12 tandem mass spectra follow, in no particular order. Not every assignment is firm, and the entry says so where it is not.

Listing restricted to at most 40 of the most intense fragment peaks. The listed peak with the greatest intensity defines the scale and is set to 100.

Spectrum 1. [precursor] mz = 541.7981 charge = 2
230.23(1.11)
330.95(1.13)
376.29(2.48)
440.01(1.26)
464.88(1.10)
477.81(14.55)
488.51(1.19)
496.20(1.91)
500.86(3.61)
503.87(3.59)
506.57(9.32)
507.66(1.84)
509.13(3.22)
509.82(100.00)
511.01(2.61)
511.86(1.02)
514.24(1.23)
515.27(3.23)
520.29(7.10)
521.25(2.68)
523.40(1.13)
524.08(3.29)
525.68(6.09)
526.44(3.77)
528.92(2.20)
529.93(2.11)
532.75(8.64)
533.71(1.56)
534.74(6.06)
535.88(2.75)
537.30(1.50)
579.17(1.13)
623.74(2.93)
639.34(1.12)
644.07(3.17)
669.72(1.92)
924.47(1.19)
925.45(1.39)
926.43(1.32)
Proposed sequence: unknown

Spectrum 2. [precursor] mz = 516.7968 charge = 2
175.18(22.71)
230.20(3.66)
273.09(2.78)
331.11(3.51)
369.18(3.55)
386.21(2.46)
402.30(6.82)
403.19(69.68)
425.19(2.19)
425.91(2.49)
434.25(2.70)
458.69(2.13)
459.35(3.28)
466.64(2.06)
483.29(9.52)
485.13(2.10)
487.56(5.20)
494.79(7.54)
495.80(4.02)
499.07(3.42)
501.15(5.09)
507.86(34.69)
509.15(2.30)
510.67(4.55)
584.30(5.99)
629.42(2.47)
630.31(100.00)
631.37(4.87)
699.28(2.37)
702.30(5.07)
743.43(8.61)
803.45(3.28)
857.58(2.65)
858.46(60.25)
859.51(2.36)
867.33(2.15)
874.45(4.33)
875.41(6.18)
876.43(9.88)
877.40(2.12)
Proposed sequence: (+229.16)-TALDLDR
Assignment confidence: 0.55
Not ruled out: (+229.16)-TALDIDR (prob. 0.10)
Fragment ions (best match):
175.18 y1
273.09 y2-NH3
331.11 b1
386.21 y3-NH3
402.30 b2
403.19 y3
501.15 y4-NH3
507.86 precursor-H2O++
630.31 b4
702.30 y6
743.43 b5
858.46 b6
859.51 b6 13C

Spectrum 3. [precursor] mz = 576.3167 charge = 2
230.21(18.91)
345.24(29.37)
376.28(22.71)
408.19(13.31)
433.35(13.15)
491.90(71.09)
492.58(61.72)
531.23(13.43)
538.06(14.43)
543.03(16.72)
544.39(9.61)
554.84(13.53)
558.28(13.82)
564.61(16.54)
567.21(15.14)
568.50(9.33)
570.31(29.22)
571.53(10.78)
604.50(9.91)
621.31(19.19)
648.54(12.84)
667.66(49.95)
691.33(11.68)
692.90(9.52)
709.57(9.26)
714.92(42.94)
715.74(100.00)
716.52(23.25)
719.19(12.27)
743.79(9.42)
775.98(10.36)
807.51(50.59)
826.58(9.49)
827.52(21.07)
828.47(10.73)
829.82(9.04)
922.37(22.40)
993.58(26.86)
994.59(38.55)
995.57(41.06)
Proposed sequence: no reliable match

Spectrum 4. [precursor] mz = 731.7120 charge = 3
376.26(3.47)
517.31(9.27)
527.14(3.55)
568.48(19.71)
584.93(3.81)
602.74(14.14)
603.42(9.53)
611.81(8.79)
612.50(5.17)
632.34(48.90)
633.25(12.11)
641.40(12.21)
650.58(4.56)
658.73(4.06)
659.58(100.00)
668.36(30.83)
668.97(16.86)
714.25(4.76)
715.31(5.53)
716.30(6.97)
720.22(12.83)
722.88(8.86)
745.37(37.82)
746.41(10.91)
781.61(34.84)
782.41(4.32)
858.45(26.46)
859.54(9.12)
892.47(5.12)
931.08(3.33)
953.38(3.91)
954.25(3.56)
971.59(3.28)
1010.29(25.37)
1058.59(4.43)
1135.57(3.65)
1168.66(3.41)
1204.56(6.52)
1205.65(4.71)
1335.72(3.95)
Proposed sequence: (+229.16)-QAEHYLSEFQRSEALR
Assignment confidence: 0.90
Not ruled out: none close
Fragment ions:
568.48 y9++
602.74 y10-H2O++
611.81 y10++
722.88 b10-H2O++
858.45 b5
971.59 b6
1010.29 b15++
1058.59 b7
1135.57 y9
1204.56 y10-H2O
1205.65 y10-H2O 13C
1335.72 y11

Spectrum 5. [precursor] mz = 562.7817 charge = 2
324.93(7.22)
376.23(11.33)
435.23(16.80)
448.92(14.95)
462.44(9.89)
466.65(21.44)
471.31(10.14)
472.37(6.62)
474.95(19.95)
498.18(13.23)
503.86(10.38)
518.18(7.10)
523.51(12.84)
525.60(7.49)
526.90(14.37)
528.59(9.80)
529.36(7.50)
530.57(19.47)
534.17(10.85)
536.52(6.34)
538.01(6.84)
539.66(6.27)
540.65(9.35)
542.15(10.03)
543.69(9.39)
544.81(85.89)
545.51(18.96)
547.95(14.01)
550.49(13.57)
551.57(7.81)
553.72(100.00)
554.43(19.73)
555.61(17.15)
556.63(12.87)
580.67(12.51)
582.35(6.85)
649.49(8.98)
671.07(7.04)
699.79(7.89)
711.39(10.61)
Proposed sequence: unknown

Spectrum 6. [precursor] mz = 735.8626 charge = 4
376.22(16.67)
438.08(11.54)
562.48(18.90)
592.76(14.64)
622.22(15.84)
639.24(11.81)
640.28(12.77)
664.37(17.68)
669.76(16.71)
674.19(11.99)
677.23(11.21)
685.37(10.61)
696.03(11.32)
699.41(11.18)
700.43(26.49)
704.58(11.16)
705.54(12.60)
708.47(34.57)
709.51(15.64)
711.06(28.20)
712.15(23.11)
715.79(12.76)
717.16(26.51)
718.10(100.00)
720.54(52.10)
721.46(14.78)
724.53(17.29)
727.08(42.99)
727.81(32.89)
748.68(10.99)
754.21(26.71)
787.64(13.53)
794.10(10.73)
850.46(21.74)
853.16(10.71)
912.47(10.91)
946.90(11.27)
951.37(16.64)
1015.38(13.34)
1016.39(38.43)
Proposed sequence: unassigned

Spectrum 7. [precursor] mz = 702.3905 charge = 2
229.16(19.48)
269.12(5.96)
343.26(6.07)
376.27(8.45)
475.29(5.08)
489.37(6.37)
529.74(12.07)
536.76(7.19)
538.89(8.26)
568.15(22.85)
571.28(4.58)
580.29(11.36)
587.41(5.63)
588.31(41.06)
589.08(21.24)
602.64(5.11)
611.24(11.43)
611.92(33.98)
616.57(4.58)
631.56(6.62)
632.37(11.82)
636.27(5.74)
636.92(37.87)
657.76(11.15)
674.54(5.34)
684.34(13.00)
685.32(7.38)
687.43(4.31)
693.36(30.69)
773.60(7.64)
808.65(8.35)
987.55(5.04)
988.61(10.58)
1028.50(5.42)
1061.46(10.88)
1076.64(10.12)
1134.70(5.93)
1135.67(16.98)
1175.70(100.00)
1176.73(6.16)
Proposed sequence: no confident match

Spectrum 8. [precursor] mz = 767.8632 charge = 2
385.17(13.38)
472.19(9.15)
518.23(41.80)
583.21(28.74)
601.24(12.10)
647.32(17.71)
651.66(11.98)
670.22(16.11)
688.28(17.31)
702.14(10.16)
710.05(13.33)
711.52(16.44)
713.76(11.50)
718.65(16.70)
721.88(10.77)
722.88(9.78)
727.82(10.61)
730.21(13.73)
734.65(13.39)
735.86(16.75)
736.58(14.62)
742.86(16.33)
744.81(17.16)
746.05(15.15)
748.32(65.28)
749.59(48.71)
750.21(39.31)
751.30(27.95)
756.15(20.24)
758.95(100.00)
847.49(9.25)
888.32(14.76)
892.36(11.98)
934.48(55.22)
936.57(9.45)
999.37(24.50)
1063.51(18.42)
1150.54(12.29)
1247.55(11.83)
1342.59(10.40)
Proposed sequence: not identified

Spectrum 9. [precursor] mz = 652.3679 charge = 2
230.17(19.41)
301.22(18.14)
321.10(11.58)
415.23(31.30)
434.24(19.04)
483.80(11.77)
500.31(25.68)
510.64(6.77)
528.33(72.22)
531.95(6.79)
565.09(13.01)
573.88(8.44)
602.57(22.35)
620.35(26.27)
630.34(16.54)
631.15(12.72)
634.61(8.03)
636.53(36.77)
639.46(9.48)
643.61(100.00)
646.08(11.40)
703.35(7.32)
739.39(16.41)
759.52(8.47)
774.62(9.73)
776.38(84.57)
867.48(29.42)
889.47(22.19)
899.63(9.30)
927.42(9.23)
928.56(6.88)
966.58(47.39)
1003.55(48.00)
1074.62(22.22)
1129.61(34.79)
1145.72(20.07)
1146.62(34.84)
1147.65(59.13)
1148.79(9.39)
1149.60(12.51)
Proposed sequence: unidentified

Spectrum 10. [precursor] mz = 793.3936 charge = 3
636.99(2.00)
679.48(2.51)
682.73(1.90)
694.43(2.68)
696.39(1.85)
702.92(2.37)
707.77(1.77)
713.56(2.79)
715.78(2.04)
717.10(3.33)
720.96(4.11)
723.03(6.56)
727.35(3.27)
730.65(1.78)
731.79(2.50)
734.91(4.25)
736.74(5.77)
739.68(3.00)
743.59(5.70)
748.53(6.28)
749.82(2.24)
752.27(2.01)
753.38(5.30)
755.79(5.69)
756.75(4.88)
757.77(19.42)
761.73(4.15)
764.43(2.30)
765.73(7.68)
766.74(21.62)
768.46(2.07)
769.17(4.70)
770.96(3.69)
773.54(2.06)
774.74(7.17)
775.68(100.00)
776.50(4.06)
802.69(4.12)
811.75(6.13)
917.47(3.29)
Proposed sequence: no reliable match

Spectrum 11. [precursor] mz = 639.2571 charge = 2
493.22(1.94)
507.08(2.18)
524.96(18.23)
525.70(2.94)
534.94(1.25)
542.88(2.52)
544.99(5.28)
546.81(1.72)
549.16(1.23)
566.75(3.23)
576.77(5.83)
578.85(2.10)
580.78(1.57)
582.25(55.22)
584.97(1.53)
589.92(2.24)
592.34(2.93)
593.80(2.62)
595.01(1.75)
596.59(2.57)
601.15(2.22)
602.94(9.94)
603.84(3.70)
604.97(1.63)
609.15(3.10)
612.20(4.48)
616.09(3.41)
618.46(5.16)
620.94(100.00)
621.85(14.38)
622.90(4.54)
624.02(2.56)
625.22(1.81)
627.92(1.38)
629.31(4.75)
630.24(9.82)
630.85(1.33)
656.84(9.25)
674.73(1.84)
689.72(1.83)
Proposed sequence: none found

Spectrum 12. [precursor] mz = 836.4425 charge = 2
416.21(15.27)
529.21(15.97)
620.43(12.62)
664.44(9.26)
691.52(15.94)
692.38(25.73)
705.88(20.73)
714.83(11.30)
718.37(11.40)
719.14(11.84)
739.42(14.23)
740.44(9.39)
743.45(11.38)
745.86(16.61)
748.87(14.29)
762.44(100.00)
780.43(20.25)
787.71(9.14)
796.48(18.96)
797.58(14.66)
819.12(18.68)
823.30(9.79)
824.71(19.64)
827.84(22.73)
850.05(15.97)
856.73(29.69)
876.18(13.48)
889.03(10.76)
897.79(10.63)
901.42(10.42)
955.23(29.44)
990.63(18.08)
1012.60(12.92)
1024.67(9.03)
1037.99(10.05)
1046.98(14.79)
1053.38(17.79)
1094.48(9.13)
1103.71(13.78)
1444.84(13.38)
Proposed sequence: no reliable match

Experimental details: Sample source (organism): Rattus norvegicus. Recorded for this sample: strain: Han Wistar (RjHan:WI); time: 12 weeks on diet; diet: CDAA and CSAA animals mixed in one TMT plex. The proteins were cleaved with trypsin. Fragment spectra were generated by CID and measured on Orbitrap Fusion Lumos. Fragment masses are of low resolution, good to about 0.5 m/z.